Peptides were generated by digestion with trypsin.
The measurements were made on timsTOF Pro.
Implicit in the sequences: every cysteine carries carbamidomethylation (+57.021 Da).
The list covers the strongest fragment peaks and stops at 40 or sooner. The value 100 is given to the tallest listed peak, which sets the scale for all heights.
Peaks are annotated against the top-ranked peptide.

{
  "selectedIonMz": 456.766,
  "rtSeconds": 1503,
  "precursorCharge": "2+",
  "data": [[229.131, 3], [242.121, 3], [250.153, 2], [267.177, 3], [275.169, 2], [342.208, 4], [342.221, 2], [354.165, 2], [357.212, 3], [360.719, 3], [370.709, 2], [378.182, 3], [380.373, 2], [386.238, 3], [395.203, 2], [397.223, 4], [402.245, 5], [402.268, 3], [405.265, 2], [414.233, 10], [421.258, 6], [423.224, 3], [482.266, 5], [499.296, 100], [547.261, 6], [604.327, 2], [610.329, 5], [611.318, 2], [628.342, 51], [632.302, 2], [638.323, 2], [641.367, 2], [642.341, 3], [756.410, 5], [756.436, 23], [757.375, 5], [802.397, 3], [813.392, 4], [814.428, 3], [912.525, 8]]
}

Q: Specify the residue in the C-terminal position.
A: R = arginine.

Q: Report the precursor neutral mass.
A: Multiplying (m/z − 1.00728) by 2 gives a neutral mass of 911.517 Da.

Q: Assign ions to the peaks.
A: y3+ +LNR (402.245), y4+ +P (499.296), y4++ (250.153), y5+ +E (628.342), y6+ +K (756.436), b4+ (414.233), y4-NH3+ (482.266), y5-H2O+ (610.329), y5-NH3+ (611.318), b3-H2O+ (267.177), a4+ (386.238), prec+ (912.525), int(VKE) (357.212)

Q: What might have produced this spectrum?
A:
1) GVKEPLNR, probability 99%

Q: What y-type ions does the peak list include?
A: y3, y4, y5 and y6.